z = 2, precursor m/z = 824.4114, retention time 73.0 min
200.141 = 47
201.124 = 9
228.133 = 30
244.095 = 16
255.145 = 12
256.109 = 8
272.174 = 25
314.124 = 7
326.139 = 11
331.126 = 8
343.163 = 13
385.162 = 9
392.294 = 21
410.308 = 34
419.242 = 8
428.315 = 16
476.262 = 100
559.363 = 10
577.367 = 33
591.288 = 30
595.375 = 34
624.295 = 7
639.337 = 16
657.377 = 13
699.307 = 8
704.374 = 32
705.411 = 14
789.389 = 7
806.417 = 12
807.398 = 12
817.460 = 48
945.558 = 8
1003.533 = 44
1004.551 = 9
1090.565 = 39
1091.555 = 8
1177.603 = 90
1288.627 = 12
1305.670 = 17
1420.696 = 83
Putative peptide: NIDQSSWLLDGFPR - 0.99
PTMs: none
Calculated monoisotopic mass: 1646.8053 Da
Share of listed intensity explained: 69%
Cleavages seen: 11 of 13
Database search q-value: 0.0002
Protein: GTP:AMP phosphotransferase AK3, mitochondrial (AK3, A0A8K9UL79)
Position in protein: 91-104
Organism: Oncorhynchus mykiss
Precursor neutral mass: 1646.808 Da
Residues the ladder does not order: N1-I2, P13-R14
Annotated peaks:
200.141 a2
228.133 b2
244.095 DQ internal
255.145 y2-NH3
272.174 y2
326.139 b3-NH3
331.126 DQS internal
343.163 b3
419.242 y3
476.262 y4
591.288 y5
704.374 y6
817.460 y7
1003.533 y8
1090.565 y9
1177.603 y10
1288.627 y11-NH3
1305.670 y11
1420.696 y12

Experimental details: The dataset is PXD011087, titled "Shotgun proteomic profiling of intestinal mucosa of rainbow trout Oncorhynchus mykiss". The sample was sourced from Oncorhynchus mykiss. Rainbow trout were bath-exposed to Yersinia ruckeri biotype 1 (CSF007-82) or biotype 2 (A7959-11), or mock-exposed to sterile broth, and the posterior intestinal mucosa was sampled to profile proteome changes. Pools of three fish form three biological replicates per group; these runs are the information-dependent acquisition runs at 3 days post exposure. Sample details: material: posterior intestinal mucosa; treatment: Yersinia ruckeri biotype 2 (A7959-11) bath exposure; time: 3 days post exposure; extract: FASP tryptic digest. Protein digestion was performed with trypsin. Spectra from TripleTOF 5600.